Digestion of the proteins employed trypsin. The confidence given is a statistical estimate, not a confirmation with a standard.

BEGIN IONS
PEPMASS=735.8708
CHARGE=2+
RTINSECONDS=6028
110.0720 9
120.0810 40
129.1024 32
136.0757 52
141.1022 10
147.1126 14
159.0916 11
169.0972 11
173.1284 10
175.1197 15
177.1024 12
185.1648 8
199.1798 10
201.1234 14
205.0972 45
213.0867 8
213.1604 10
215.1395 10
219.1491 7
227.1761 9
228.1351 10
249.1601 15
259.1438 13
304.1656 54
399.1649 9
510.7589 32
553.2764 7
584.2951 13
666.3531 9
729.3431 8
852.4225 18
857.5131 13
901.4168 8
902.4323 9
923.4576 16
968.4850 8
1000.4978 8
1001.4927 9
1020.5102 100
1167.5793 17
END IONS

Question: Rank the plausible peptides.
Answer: GFVFPAGEIYGGTR, confident, 99%

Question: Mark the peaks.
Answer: 120.0810 [imm(F)] | 136.0757 [imm(Y)] | 141.1022 [internal PA-CO] | 169.0972 [internal PA] | 175.1197 [y1+] | 177.1024 [a2+] | 205.0972 [b2+] | 304.1656 [b3+] | 510.7589 [y10++] | 553.2764 [y5+] | 584.2951 [y11++] | 666.3531 [y6+] | 852.4225 [y8+] | 923.4576 [y9+] | 1020.5102 [y10+] | 1167.5793 [y11+]

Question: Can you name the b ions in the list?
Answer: b2 and b3.

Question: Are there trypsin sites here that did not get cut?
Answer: There are none.

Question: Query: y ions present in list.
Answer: y1, y5, y6, y8, y9, y10 and y11.